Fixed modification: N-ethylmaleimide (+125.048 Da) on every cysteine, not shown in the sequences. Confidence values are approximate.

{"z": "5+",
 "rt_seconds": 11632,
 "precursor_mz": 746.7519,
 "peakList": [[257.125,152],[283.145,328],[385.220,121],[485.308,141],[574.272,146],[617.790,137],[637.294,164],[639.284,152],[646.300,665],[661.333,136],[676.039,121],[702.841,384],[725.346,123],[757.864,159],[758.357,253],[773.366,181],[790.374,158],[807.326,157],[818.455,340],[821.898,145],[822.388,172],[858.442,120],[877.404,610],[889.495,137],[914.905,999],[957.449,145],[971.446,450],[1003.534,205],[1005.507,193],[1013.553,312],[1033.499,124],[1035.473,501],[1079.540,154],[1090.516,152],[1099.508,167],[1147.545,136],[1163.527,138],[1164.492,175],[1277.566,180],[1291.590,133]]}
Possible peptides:
- FYDSLVIHDEHELDDLQQQLGSGGGVSEEFHTK - 90%
Elemental formula: C163H241N43O58; Error: +0.0 ppm; Backbone bonds with an ion: 15 of 32; Source protein: Importin beta11 (Impbeta11, Q7K0Q2); Residues: 945-977; Measured neutral mass: 3728.723 Da; Residues whose order the peaks leave open: F1-V6, I7-D9, E10-D15, G25-V26, E29-F30, H31-K33
Fragment annotation:
257.13: QQ internal
283.15: a2
385.22: y3
574.27: y11 2+
617.79: y12 2+
637.29: y13-H2O 2+
646.30: y13 2+
661.33: y5
702.84: y14 2+
725.35: b6
757.86: y15-H2O 2+
758.36: y15-NH3 2+
790.37: y6
821.90: y16-H2O 2+
822.39: y16-NH3 2+
877.40: y7
914.91: b15 2+
971.45: b16 2+
1033.50: y9
1035.47: b17 2+
1090.52: b9
1099.51: b18 2+
1147.55: y11
1163.53: b19 2+
1291.59: y13

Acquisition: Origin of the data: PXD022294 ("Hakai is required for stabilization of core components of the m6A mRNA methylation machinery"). The specimen is from Drosophila melanogaster. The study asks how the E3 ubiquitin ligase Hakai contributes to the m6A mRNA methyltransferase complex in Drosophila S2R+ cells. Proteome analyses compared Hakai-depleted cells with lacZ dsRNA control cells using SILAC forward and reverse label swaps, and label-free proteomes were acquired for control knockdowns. Sample conditions: strain: S2R+; material: cells; genotype: control knockdown (lacZ dsRNA). The peptides result from digestion with trypsin. Instrument: Q Exactive Plus (fragmentation by HCD).